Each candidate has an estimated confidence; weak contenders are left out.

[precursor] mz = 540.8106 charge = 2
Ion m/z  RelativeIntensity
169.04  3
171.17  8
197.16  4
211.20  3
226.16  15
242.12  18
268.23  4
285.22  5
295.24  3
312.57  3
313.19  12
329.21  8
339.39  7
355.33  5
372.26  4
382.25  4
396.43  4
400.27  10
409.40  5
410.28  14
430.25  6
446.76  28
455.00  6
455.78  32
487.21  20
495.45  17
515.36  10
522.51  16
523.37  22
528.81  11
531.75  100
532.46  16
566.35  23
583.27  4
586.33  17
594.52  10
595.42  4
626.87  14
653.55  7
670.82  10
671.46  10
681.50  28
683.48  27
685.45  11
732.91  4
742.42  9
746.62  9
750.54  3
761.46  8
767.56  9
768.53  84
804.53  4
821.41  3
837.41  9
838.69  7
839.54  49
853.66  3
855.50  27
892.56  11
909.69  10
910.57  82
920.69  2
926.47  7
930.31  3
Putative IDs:
1. GIAASDGVAIAK[+8.0142] (high, 99%)
Precursor error: +0.0 ppm
Matched intensity: 63%
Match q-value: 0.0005
What each peak is:
171.17	b2
226.16	y2
242.12	b3
285.22	a4
295.24	b4-H2O
313.19	b4
339.39	y3
372.26	a5
382.25	b5-H2O
400.27	b5
410.28	y4
455.78	y10^2+
515.36	b6
531.75	prec-H2O^2+
566.35	y6
671.46	b8
681.50	y7
742.42	b9
750.54	y8-H2O
768.53	y8
821.41	y9-H2O
837.41	b10-H2O
839.54	y9
855.50	b10
892.56	y10-H2O
910.57	y10
926.47	b11

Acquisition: The sample under study is from Staphylococcus aureus subsp. aureus str. Newman. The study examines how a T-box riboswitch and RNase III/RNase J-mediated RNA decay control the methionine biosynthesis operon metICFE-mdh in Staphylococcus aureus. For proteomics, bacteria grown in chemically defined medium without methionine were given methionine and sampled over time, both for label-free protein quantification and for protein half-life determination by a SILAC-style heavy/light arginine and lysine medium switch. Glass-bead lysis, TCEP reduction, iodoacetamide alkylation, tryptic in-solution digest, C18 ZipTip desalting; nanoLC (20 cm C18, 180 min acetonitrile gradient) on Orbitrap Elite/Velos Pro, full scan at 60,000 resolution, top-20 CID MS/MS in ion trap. The sample: strain: Newman; material: cells; medium: chemically defined medium without methionine; treatment: methionine addition after methionine deprivation; dose: 10 mM methionine. The enzyme used for digestion was trypsin. Expect fragment mass errors of up to 0.5 m/z.